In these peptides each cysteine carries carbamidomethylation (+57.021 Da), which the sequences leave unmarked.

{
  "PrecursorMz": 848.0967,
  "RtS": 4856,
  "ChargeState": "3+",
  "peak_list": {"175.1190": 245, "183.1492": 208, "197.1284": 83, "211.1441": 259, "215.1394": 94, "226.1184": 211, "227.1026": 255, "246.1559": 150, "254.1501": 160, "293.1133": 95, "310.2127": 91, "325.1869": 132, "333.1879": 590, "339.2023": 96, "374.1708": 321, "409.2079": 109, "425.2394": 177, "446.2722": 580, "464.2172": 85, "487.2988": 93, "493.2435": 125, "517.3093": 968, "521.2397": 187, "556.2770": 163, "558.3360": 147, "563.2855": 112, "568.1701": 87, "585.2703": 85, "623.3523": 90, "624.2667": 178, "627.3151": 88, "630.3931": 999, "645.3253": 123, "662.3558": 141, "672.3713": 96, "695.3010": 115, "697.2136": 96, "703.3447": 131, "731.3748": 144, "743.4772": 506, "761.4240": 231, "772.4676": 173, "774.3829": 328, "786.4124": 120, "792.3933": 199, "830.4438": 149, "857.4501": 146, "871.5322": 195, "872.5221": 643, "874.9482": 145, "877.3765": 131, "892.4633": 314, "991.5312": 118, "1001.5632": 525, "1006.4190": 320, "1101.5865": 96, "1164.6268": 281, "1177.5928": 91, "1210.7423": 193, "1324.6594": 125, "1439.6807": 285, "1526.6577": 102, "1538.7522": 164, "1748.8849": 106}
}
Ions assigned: 464.2172: y4 | 563.2855: y5 +V | 662.3558: y6 +V | 761.4240: y7 +V | 892.4633: y8 +M | 991.5312: y9 +V | 1177.5928: y11 +DA | 623.3523: b6 | 786.4124: b7 +Y | 857.4501: b8 +A | 1101.5865: b10 +PF | 645.3253: y6-NH3 | 493.2435: b5-NH3
Shortlist:
  NAPVQIYAPFTYDAVMVVVDAMK (confidence 0.90)
Theoretical neutral mass: 2541.2648 Da | Precursor mass error: +1.4 ppm | Explained intensity: 13% | Bond coverage: 11 of 22 | Protein match: ABC-type transporter, periplasmic component: HAAT family (livK2, Q0K7B6) | Location: 321-343 | Protein's organism: Cupriavidus necator | Precursor neutral mass: 2541.268 Da | Specificity: one end was not made by the enzyme | Order not fixed by the main ion series: N1-I6, P9-F10, T11-Y12, D13-A14, D20-K23

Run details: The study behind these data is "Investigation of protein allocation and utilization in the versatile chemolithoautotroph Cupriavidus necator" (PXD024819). The sample under study is from Cupriavidus necator H16. Recorded for this sample: strain: H16 (DSM 428); genome: GCA_000009285.2; material: whole cells; setting: chemostat steady state; medium: minimal medium, ammonium limitation (fructose carbon source); dilution rate: 0.25 per hour. Proteins were cut into peptides with trypsin. Run on Q Exactive HF, fragmented with HCD.